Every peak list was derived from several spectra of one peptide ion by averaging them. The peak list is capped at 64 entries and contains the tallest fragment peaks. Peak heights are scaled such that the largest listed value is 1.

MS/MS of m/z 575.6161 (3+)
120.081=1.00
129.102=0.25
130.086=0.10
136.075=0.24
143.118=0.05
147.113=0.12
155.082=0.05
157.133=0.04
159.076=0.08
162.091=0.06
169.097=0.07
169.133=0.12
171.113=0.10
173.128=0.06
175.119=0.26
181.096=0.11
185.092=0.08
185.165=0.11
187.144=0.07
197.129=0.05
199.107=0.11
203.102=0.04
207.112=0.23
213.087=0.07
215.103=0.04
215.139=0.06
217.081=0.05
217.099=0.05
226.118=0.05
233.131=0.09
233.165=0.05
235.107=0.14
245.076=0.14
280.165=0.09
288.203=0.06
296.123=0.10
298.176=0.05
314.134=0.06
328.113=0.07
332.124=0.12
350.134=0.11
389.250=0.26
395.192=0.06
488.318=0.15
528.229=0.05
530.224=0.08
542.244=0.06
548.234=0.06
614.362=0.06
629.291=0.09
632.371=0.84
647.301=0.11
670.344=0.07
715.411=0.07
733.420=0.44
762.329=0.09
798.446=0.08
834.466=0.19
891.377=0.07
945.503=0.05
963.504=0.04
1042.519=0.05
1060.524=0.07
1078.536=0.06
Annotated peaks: 175.12 y1 | 288.20 y2 | 389.25 y3 | 488.32 y4 | 632.37 y6 | 733.42 y7 | 834.47 y8 | 963.50 y9 | 1078.54 y10 | 235.11 b2 | 350.13 b3 | 548.23 b5 | 647.30 b6 | 762.33 b7 | 891.38 b8 | 614.36 y6-H2O | 715.41 y7-H2O | 945.50 y9-H2O | 1060.52 y10-H2O | 217.10 b2-H2O | 332.12 b3-H2O | 530.22 b5-H2O | 629.29 b6-H2O | 207.11 a2 | 159.08 int. TG | 171.11 int. PT-CO | 181.10 int. PT-H2O | 185.09 int. DP-CO | 187.14 int. TL-CO | 197.13 int. TL-H2O | 199.11 int. PT | 203.10 int. TT | 213.09 int. DP | 215.10 int. VD | 215.14 int. TL | 217.08 int. DE-CO | 245.08 int. DE | 280.17 int. PTV-H2O | 296.12 int. DPT-H2O | 298.18 int. PTV | 314.13 int. DPT | 542.24 int. PTVDE | 120.08 F immonium
Best match: FSDPTVDETTGSVTLR
Certainty: very strong, 99%
Modified residues: none
Formula: C73H117N19O29
Intensity explained: 77%
Residues whose order the peaks leave open: F1-S2, P4-T5, G11-S12

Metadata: The analysed material came from Escherichia coli. Ions fragmented via HCD.